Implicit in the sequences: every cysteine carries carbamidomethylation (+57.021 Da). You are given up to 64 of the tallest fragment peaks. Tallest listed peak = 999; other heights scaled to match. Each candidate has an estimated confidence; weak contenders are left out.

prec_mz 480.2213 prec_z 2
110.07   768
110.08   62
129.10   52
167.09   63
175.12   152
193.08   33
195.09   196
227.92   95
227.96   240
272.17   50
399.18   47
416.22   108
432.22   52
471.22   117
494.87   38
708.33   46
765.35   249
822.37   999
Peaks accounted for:
y1+: 175.12
y3+: 432.22
y5+: 708.33
y6+: 765.35
y7+: 822.37
b2+: 195.09
b4+: 399.18
a2+: 167.09
parent-H2O++: 471.22
immonium H: 110.07
Proposed peptide: HGGFEQER
ID confidence: 99%
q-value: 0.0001
Protein: Non-syndromic hearing impairment protein 5 isoform X1 (Dfna5, A0AAX6SJU2)
Species: Heterocephalus glaber
Measured neutral mass: 958.428 Da
Order taken from the database: Q6-E7

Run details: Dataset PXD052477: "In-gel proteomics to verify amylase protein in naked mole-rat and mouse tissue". The study's record names Mus musculus and Heterocephalus glaber. Digest: trypsin. The peptide ions were fragmented by HCD; the mass spectrometer was Orbitrap Exploris 480.